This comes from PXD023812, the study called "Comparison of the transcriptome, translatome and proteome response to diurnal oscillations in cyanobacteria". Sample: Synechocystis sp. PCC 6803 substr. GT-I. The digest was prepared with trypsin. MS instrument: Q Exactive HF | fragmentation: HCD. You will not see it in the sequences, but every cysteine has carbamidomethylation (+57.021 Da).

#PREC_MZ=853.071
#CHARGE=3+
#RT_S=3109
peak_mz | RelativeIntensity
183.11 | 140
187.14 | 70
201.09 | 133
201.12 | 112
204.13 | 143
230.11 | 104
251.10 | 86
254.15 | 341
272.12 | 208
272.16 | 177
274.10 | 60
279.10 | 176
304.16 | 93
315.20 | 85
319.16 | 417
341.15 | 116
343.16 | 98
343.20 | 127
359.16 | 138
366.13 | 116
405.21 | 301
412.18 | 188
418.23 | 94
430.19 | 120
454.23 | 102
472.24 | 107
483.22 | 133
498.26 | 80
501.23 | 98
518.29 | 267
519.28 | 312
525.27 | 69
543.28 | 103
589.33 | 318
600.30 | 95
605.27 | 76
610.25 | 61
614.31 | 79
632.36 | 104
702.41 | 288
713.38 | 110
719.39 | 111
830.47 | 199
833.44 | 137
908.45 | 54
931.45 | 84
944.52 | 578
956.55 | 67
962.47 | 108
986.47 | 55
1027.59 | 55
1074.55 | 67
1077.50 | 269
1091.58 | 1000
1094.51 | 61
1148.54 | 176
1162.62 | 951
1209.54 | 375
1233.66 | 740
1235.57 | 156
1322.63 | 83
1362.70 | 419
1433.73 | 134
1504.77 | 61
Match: YDSMLGKLDADISADENSITVN[Deamidated]GK
Est. probability: 99%
Theoretical neutral mass: 2556.1901 Da; Share of listed intensity explained: 33%; Bond coverage: 17 of 23; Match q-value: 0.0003; Taxon: Synechocystis sp.; Order taken from the database: Y1-D2, M4-L5, G6-L8, D9-A10, G23-K24
Ions assigned: 204.13 -> y2, 251.10 -> a2, 254.15 -> internal ISA-H2O, 272.12 -> internal VN[Deamidated]G, 272.16 -> internal ISA, 274.10 -> internal SAD, 279.10 -> b2, 319.16 -> y3, 366.13 -> b3, 418.23 -> y4, 519.28 -> y5, 605.27 -> b11++, 610.25 -> b5, 632.36 -> y6, 719.39 -> y7, 833.44 -> y8, 908.45 -> b8, 962.47 -> y9, 1077.50 -> y10, 1094.51 -> b10, 1148.54 -> y11, 1209.54 -> b11, 1235.57 -> y12, 1322.63 -> b12